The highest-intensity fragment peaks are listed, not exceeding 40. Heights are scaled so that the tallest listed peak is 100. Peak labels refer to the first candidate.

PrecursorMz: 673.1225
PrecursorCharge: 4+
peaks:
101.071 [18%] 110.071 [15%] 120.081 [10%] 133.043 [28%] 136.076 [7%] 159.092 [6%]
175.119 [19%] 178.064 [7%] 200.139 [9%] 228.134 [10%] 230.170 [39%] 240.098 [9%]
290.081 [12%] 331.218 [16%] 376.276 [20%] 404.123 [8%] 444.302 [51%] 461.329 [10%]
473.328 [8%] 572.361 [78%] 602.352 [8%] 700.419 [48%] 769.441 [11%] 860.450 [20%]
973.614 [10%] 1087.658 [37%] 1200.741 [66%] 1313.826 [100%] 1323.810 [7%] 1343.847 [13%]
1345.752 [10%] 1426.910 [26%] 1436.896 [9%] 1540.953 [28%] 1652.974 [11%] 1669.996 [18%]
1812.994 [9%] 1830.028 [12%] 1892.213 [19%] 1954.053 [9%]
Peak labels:
- y1, 175.119
- y6, 973.614
- y7, 1087.658
- y8, 1200.741
- y9, 1313.826
- y10, 1426.910
- y11, 1540.953
- y12, 1669.996
- y13, 1830.028
- b1, 331.218
- b2, 444.302
- b3, 572.361
- b4, 700.419
- b5, 860.450
- y12-NH3, 1652.974
- y13-NH3, 1812.994
- int(NI-CO), 200.139
- int(NI), 228.134
- int(C(cam)E), 290.081
- int(C(cam)EN), 404.123
- immonium Q, 101.071
- immonium C(cam), 133.043
- immonium W, 159.092
- tag ion, 230.170
Best hit: (tmt)-TIQQC(cam)C(cam)ENILLNAAWLK(tmt)R, 99%
Formula: C112[13C]8H199N31[15N]2O32S2; Explained intensity: 80%; Bond coverage: 13 of 17; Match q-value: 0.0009; Source protein: Puromycin-sensitive aminopeptidase (NPEPPS, P55786); Location: 883-900; Protein's organism: Homo sapiens

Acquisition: Source species: Homo sapiens. The sample: material: esophageal biopsy; multiplexed: Barrett's esophagus, paired adjacent normal and non-Barrett's control biopsies. Digest: trypsin. The mass spectrometer used for acquisition was Q Exactive HF-X. Fragment m/z values are singly charged equivalents where a charge could be assigned, and as recorded otherwise.